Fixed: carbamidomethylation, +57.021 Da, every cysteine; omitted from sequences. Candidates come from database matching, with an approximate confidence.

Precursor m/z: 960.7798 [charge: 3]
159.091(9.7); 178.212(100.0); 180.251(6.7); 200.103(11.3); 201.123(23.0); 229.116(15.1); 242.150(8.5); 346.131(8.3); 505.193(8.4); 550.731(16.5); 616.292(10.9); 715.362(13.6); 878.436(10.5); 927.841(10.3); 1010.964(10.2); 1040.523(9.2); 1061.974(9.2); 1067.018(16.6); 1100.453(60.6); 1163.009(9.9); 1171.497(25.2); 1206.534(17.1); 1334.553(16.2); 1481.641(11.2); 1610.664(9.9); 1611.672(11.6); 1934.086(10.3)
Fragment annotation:
1100.453: y8
550.731: y8(2+)
1171.497: y9 +A
1334.553: y10 +Y
1610.664: y12 +EF
229.116: b2 +EV
201.123: a2
242.150: int IQ
159.091: imm. W
1611.672: y12 13C
Putative peptide: EVIQSDSLWLVEFYAPWCGHCQR, 90%
Modified residues: only the fixed ones
Explained intensity: 42%
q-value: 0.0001
Protein: Protein disulfide-isomerase A6 (PDIA6, Q15084)
Location: 38-60
Measured neutral mass: 2879.318 Da

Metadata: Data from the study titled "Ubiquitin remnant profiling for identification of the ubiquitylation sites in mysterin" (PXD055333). Species of origin: Homo sapiens. Sample conditions: strain: HEK293T; material: cells; genotype: mysterin RING finger mutant (H4014N) overexpression; extract: K-ε-GG ubiquitin remnant peptide enrichment. Cleavage enzyme: trypsin. Instrument: Orbitrap Fusion Lumos, HCD.